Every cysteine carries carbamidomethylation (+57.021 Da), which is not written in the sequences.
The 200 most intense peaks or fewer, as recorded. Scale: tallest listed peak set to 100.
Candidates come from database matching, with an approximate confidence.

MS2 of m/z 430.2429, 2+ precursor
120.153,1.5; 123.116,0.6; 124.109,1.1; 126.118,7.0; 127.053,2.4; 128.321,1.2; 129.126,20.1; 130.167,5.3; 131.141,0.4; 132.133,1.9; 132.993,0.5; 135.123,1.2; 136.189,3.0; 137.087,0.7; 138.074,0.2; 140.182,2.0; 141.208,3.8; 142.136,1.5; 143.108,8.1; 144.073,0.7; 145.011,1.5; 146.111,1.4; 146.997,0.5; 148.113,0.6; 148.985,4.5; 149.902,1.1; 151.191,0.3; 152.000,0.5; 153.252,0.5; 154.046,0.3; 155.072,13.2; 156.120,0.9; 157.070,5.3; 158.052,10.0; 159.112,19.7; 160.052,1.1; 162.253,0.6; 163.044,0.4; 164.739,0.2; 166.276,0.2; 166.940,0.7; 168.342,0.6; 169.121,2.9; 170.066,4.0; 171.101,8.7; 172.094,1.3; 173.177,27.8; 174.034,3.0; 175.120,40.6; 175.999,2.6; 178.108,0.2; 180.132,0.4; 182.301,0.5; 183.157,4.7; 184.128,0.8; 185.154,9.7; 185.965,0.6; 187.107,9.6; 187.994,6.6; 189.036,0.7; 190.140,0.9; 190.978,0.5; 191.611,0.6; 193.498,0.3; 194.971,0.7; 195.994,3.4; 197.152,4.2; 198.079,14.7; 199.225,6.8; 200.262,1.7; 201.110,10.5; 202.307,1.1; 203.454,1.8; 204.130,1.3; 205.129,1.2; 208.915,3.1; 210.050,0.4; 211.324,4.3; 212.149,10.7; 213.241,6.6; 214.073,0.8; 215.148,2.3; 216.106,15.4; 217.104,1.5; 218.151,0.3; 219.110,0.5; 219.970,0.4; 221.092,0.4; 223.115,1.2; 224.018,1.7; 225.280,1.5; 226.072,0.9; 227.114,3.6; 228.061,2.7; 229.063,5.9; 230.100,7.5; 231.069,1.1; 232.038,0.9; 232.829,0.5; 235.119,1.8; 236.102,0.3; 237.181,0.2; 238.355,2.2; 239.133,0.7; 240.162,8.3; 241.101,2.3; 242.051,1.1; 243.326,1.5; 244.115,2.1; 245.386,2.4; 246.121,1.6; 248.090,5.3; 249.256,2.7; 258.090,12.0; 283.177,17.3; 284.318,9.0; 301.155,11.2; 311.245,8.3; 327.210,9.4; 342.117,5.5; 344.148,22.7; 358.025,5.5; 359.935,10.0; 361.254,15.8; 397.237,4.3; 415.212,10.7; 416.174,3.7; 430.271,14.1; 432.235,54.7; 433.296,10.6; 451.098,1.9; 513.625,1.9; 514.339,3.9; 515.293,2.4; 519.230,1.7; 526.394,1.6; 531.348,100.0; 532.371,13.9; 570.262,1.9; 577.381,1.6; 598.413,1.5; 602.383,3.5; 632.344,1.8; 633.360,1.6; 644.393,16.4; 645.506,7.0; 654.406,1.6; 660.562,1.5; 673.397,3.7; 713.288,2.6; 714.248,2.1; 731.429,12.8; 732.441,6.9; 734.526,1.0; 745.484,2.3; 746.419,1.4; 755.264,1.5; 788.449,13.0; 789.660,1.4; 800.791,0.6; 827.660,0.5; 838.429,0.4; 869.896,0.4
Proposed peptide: AGSLVAWR
Certainty: 0.99
Modified residues: none
Elemental formula: C39H62N12O10
Precursor error: +0.1 ppm
Intensity explained: 18%
From protein: Probable M18 family aminopeptidase 2 (apeB, I7FLC6)
Protein positions: 54-61
Measured neutral mass: 858.471 Da
Interpreted peaks: y1+ at 175.120, y3-NH3+ at 415.212, y3+ at 432.235, y5+ at 644.393, y6+ at 731.429, y6+ isotope at 732.441, y7+ at 788.449

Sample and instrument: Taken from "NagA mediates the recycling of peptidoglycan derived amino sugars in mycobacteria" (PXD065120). This one is from Mycolicibacterium smegmatis. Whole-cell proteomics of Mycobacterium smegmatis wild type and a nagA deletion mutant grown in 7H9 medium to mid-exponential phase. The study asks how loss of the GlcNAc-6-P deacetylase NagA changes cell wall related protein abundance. Sample details: material: whole cells; medium: Middlebrook 7H9; time: mid-exponential phase (OD600 0.8); genotype: wild type. Digestion: trypsin. Measured on Orbitrap Fusion.